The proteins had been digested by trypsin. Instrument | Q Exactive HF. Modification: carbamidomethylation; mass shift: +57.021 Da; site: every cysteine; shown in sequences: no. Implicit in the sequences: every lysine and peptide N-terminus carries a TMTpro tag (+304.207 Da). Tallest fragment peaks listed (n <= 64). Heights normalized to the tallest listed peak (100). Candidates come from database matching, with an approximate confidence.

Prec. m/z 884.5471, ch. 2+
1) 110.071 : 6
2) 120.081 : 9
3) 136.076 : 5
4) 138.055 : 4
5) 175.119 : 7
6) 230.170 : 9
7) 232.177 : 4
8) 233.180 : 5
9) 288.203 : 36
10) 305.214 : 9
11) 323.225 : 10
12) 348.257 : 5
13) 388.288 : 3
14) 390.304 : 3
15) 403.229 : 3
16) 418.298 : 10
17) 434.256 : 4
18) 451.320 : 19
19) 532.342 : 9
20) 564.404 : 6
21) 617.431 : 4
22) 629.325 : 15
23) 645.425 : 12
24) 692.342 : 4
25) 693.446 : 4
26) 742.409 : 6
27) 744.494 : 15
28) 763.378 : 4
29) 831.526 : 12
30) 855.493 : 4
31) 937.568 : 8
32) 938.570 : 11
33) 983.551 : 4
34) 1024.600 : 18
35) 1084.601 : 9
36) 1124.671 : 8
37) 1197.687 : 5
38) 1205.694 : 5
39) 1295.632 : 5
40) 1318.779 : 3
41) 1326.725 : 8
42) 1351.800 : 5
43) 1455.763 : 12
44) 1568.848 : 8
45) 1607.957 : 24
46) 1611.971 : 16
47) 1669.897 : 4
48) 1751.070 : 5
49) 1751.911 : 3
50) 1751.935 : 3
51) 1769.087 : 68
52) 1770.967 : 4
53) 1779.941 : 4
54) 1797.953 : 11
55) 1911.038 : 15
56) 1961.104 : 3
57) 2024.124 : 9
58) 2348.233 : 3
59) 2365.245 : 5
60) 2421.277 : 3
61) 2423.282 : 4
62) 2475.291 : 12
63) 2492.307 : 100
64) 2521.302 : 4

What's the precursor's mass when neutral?
1767.080 Da [(m/z − 1.00728) × 2].

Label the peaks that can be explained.
ion	m/z
y1 +K	451.320
y2 +L	564.404
y3 +E	693.446
y5 +PF	937.568
y6 +S	1024.600
b1 +L	418.298
b2 +N	532.342
b3 +I	645.425
b4 +V	744.494
b5 +S	831.526
a1	390.304
a3	617.431
Imm-F	120.081
cleaved tag	305.214

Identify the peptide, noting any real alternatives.
1. LNIVSPFELK (0.99)

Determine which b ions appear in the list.
b1, b2, b3, b4 and b5.

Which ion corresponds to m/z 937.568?
Identity of m/z 937.568: y5 - the last 5 residues (PFELK), charge 1+.

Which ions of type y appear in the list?
y1, y2, y3, y5 and y6.